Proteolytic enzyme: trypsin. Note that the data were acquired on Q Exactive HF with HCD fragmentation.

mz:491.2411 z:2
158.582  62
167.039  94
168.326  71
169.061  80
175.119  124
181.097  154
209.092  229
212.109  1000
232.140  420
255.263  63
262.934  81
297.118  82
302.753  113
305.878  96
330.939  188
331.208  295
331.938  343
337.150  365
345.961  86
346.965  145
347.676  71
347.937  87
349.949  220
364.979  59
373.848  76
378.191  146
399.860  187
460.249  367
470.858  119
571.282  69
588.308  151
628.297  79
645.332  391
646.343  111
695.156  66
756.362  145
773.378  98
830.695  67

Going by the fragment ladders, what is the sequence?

The precursor sits at m/z 491.2411 with charge 2+, so the neutral mass is 980.468 Da.

With water plus a proton (19.018) as the starting point, the y ladder from the C-terminus reads:
y1 175.119: +156.101 = R
y2 232.140: +57.021 = G
y3 331.208: +99.068 = V
y4 460.249: +129.041 = E
y5 588.308: +128.059 = Q
y6 645.332: +57.024 = G
Beyond the last y ion, up to the whole peptide (MH+): 336.14 = an unassigned stretch

From the N-terminus, the b series, with one proton (1.007) as its origin:
b2 209.092: +208.085 = a gap that fits A + H (order open)
b3 337.150: +128.058 = Q

These steps get as far as <208.085>QGQEVGR, leaving the gaps open.

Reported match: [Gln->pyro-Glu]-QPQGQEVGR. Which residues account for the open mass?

- [Gln->pyro-Glu]-QP: calculated 208.085, observed 208.085
The whole peptide comes to 980.468 Da, against 980.468 measured.

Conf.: 99%
Annotation: y1 = 175.119, a2 = 181.097, b2 = 209.092, y2 = 232.140, y3 = 331.208, b3 = 337.150, y7-H2O++ = 378.191, y4 = 460.249, y5-NH3 = 571.282, y5 = 588.308, y6-NH3 = 628.297, y6 = 645.332, y7-NH3 = 756.362